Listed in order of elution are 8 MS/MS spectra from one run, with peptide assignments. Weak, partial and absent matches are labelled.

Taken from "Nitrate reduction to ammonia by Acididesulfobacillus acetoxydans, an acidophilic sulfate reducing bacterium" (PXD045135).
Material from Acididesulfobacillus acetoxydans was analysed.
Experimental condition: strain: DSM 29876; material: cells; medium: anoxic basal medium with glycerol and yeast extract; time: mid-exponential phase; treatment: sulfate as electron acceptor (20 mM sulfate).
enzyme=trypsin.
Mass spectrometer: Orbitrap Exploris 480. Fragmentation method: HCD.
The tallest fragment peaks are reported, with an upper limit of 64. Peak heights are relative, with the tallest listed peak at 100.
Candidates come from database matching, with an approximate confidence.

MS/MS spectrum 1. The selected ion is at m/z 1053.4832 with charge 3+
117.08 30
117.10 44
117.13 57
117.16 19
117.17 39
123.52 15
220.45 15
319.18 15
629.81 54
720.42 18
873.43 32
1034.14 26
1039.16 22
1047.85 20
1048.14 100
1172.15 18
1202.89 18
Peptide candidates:
1. (-17.03)-QTAEESGESGRVKEENGEPRQAGAETEGSR (about even, 60%)
Precursor neutral mass: 3157.428 Da
Annotation: 319.18 -> y3+, 629.81 -> y12++

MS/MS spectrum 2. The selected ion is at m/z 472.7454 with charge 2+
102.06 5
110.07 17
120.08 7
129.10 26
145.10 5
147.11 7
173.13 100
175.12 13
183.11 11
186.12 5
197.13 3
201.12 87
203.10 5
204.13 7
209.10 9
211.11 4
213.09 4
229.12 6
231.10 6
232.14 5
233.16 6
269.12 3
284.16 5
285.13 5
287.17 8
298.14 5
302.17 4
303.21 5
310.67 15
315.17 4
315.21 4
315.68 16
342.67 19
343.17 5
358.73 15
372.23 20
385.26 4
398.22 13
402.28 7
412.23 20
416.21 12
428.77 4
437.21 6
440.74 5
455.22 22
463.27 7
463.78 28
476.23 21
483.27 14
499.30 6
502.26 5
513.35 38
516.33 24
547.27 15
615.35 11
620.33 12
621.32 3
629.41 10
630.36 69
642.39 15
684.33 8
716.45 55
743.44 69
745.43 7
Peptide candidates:
1. IFHAPGM(+15.99)R (highly likely, 90%)
Formula: C42H65N13O10S | Calculated mass: 943.4698 Da | Cleavages seen: 4 of 7 | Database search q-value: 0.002 | Precursor neutral mass: 943.476 Da
Annotation: 110.07 -> H immonium, 120.08 -> F immonium, 175.12 -> y1+, 233.16 -> a2+, 310.67 -> y6-CH4SO++, 342.67 -> y6++, 398.22 -> b3+, 412.23 -> y4-CH4SO+, 476.23 -> y4+, 483.27 -> y5-CH4SO+, 547.27 -> y5+, 620.33 -> y6-CH4SO+, 684.33 -> y6+
Another precursor seems to contribute: EVSLNVKR, 2+, precursor 472.78. Ions: 229.12 -> b2+, 303.21 -> y2+, 402.28 -> y3+, 516.33 -> y4+, 629.41 -> y5+, 716.45 -> y6+

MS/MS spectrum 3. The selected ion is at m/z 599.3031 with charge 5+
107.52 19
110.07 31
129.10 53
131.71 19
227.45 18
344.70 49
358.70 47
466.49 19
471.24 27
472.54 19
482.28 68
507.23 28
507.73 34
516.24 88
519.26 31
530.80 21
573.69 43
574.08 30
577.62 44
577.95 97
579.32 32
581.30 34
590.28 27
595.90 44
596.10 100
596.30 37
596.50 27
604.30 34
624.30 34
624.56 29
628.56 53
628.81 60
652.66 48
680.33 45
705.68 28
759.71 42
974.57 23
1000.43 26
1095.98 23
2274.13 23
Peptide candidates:
1. VRPEPHYSAPQENKQSSRPGRDAEEK (about even, 60%)
Precursor neutral mass: 2991.479 Da
Annotation: 110.07 -> H immonium, 129.10 -> y1-H2O+, 358.70 -> b6++, 482.28 -> b4+, 519.26 -> b9++, 577.62 -> y15+++, 579.32 -> b5+, 595.90 -> p-NH3^5, 596.10 -> p-NH3^5 iso1, 596.30 -> p-NH3^5 iso2, 596.50 -> p-NH3^5 iso3, 652.66 -> y17+++, 680.33 -> y12++, 759.71 -> y20+++

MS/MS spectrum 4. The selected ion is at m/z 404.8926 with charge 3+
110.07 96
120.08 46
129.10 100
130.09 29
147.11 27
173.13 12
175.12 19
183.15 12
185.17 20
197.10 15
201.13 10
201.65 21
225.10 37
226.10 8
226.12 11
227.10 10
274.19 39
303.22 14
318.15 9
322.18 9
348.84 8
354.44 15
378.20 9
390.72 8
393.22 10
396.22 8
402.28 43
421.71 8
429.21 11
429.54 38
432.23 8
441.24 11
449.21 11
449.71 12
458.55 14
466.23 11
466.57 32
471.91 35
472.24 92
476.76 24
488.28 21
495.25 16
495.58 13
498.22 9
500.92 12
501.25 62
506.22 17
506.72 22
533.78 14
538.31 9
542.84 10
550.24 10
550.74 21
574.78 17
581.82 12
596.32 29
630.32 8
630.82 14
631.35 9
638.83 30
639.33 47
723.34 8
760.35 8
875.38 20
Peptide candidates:
1. HKRFPNTANK (highly likely, 95%)
Formula: C53H85N19O14 | Calculated mass: 1211.6523 Da | Cleavages seen: 5 of 9 | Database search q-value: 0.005 | Precursor neutral mass: 1211.656 Da
Annotation: 110.07 -> H immonium, 120.08 -> F immonium, 129.10 -> y1-H2O+, 130.09 -> y1-NH3+, 147.11 -> y1+, 390.72 -> b6++, 432.23 -> b7-H2O++, 441.24 -> b7++, 476.76 -> b8++, 533.78 -> b9++, 538.31 -> y9++

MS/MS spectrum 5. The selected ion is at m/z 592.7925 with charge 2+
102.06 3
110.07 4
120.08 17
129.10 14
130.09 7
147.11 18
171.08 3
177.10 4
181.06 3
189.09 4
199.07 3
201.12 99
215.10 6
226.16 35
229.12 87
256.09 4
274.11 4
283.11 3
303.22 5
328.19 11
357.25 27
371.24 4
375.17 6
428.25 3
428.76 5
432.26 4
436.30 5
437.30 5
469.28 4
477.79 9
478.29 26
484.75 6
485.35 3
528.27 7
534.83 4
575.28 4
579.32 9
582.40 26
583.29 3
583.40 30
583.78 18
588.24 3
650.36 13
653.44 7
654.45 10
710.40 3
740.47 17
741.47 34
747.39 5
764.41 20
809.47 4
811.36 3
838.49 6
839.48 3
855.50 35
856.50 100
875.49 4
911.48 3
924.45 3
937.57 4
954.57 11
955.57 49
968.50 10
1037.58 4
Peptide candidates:
1. ESGFNAFERK (almost certain, 99%)
Formula: C52H77N15O17 | Calculated mass: 1183.5622 Da | Cleavages seen: 9 of 9 | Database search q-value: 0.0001 | Precursor neutral mass: 1183.570 Da
Annotation: 102.06 -> a1+, 120.08 -> F immonium, 129.10 -> y1-H2O+, 130.09 -> y1-NH3+, 147.11 -> y1+, 189.09 -> a2+, 199.07 -> b2-H2O+, 256.09 -> b3-H2O+, 274.11 -> b3+, 303.22 -> y2+, 432.26 -> y3+, 484.75 -> y8++, 528.27 -> y9++, 579.32 -> y4+, 583.78 -> p-H2O++, 588.24 -> b6-H2O+, 650.36 -> y5+, 747.39 -> y6-NH3+, 764.41 -> y6+, 911.48 -> y7+, 968.50 -> y8+
Another precursor seems to contribute: DLVDSAPKPIK, 2+, precursor 591.84. Ions: 229.12 -> b2+, 328.19 -> b3+, 357.25 -> y3+, 485.35 -> y4+, 582.40 -> y5+, 653.44 -> y6+, 740.47 -> y7+, 855.50 -> y8+

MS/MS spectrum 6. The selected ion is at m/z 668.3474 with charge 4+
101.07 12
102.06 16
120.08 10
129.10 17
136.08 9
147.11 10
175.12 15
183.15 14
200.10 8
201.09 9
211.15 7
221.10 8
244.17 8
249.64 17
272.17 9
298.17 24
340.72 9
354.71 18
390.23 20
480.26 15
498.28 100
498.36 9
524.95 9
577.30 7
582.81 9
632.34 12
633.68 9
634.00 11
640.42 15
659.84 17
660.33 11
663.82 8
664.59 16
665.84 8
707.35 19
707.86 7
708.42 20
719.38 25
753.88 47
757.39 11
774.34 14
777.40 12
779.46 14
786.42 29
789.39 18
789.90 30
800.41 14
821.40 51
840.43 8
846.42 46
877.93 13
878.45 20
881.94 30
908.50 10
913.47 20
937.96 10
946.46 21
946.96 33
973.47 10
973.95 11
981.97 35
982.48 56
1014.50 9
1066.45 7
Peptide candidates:
1. RAAAQPLAEANAGSVFRNPPGDYAAR (highly likely, 90%)
Formula: C115H180N38O36 | Calculated mass: 2669.3422 Da | Cleavages seen: 9 of 25 | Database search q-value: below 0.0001 | Precursor neutral mass: 2669.360 Da
Annotation: 101.07 -> Q immonium, 102.06 -> E immonium, 120.08 -> F immonium, 136.08 -> Y immonium, 175.12 -> y1+, 183.15 -> internal-PL-CO, 200.10 -> internal-AQ, 201.09 -> internal-AE, 211.15 -> internal-PL, 249.64 -> b5++, 298.17 -> b6++, 354.71 -> b7++, 390.23 -> b8++, 480.26 -> y4+, 498.28 -> b5+, 582.81 -> b12++, 708.42 -> b7+, 753.88 -> y14++, 779.46 -> b8+, 846.42 -> y8+, 881.94 -> y17++, 908.50 -> b9+, 937.96 -> y18-NH3++, 946.46 -> y18++, 946.96 -> y18++ iso1, 973.47 -> y19-NH3++, 981.97 -> y19++, 982.48 -> y19++ iso1

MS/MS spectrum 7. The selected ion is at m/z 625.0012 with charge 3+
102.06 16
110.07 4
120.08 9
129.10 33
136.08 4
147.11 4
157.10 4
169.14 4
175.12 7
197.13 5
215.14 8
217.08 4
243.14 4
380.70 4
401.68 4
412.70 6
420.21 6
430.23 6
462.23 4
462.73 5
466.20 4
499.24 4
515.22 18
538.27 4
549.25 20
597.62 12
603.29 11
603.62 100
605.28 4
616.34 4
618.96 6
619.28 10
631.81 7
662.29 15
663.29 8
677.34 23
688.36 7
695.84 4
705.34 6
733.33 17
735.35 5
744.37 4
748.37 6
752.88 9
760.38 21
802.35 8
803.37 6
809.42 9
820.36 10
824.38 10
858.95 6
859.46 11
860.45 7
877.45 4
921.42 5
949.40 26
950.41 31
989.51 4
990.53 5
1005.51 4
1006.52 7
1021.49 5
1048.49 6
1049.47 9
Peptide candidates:
1. GVVLELYNDKELSHTR (highly likely, 90%)
Formula: C82H133N23O27 | Calculated mass: 1871.9741 Da | Cleavages seen: 6 of 15 | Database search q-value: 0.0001 | Precursor neutral mass: 1871.982 Da
Annotation: 102.06 -> E immonium, 110.07 -> H immonium, 129.10 -> a2+, 136.08 -> Y immonium, 157.10 -> b2+, 175.12 -> y1+, 631.81 -> y10++, 688.36 -> y11++, 744.37 -> y12-NH3++, 752.88 -> y12++, 809.42 -> y13++, 858.95 -> y14++, 859.46 -> y14++ iso1
Another precursor seems to contribute: RQDDFASEVM(+15.99)KEMNR, 3+, precursor 624.62. Ions: 420.21 -> y3+, 515.22 -> b4+, 549.25 -> y4+, 662.29 -> b5+, 677.34 -> y5+, 733.33 -> b6+, 820.36 -> b7+, 824.38 -> y6+, 949.40 -> b8+

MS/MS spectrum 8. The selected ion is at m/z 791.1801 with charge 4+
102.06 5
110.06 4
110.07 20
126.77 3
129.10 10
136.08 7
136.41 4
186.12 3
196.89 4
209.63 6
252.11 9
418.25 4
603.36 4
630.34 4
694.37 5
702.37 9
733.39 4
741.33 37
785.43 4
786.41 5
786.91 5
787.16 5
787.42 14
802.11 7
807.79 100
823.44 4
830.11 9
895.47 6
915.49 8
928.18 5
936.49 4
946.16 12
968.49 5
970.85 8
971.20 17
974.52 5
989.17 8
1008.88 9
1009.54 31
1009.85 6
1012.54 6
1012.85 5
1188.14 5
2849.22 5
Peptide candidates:
1. HNQVFDPPRELIQAIPGVEFVELDRSR (highly likely, 90%)
Formula: C141H221N41O42 | Calculated mass: 3160.6418 Da | Cleavages seen: 7 of 26 | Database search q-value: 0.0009 | Precursor neutral mass: 3160.691 Da
Annotation: 102.06 -> E immonium, 110.07 -> H immonium, 209.63 -> y3++, 252.11 -> b2+, 418.25 -> y3+, 702.37 -> y12++, 741.33 -> b6+, 785.43 -> y14-H2O++, 786.91 -> p-NH3++++, 807.79 -> y21+++, 823.44 -> b14++, 915.49 -> b24+++, 928.18 -> y24+++, 970.85 -> y25+++, 1008.88 -> y26+++